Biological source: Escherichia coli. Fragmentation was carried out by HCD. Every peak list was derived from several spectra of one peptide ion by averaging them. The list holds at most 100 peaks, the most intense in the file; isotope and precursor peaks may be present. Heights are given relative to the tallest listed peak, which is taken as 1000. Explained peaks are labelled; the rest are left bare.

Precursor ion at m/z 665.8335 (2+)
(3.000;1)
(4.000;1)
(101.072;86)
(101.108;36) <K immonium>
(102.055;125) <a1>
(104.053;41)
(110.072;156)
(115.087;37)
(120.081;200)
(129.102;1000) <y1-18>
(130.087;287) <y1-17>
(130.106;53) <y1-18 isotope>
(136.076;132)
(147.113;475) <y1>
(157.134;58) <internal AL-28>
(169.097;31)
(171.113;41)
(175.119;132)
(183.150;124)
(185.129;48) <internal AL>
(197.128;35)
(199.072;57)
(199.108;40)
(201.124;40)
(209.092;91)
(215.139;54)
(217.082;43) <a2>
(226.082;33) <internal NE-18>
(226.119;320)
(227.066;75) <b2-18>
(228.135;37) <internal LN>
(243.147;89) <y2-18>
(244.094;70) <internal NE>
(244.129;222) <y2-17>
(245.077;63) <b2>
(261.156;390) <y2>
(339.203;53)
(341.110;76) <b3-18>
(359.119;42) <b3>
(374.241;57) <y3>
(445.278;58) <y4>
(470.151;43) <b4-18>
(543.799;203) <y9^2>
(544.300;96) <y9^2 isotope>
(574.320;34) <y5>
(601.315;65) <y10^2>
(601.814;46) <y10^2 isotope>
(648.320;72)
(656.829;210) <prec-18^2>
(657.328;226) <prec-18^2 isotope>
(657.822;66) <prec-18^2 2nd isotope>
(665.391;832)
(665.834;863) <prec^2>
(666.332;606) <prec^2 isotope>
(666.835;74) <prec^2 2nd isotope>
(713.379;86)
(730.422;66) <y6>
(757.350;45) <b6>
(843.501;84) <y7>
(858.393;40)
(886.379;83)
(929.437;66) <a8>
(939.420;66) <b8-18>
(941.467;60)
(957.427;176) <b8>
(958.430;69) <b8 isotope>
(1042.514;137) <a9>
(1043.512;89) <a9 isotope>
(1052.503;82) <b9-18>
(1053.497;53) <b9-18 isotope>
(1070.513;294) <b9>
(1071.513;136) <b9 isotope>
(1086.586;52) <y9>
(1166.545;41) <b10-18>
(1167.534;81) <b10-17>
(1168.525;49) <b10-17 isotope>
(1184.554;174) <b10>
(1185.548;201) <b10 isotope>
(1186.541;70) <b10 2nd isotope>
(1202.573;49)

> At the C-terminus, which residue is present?
Lysine, i.e. K.

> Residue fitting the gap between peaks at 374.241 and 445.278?
Peak-to-peak difference 71.037; matches alanine (A), residue mass 71.037.

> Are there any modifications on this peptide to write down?
No reportable modification.

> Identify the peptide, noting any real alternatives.
EDNELREALNK
ID confidence: 0.99
Alternatives: none close

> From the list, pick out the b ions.
b2, b3, b6, b8, b9 and b10.

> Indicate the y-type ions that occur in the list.
y1, y2, y3, y4, y5, y6, y7, y9 and y10.

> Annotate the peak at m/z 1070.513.
It is b9 at m/z 1070.513: the first 9 residues (EDNELREAL), charge 1+.

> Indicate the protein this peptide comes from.
Histidine-binding periplasmic protein (hisJ, P0AEU0), residues 224 to 234.